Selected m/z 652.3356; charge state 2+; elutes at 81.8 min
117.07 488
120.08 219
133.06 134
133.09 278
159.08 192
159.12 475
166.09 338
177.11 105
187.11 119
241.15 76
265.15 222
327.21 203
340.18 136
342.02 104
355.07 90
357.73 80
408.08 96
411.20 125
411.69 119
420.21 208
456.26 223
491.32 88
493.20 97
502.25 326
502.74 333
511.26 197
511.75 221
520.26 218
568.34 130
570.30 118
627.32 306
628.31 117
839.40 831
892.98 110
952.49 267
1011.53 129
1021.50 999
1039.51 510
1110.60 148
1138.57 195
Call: RAVENGPDLSVF - 0.99
Formula: C57H90N16O19
Mass error: -0.1 ppm
Measured neutral mass: 1302.657 Da
Termini: one end was not made by the enzyme
Stretches of unproven order: R1-V3, P7-D8
Peak identities: y1 = 166.09 | y2 = 265.15 | b3 = 327.21 | b4 = 456.26 | b5 = 570.30 | b6 = 627.32 | b8 = 839.40 | b8 2+ = 420.21 | b9 = 952.49 | b10 = 1039.51 | b10 2+ = 520.26 | b11 = 1138.57 | b8-H2O 2+ = 411.20 | b8-NH3 2+ = 411.69 | b10-H2O = 1021.50 | b10-H2O 2+ = 511.26 | b10-NH3 2+ = 511.75 | a10 = 1011.53 | a11 = 1110.60 | internal SV = 187.11 | imm F = 120.08

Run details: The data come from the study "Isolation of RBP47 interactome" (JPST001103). The material is from Arabidopsis thaliana. Sample conditions: material: leaf; extract: anti-GFP immunoprecipitate, on-bead tryptic digest. Proteins were proteolysed with trypsin. Spectrometer: LTQ Orbitrap.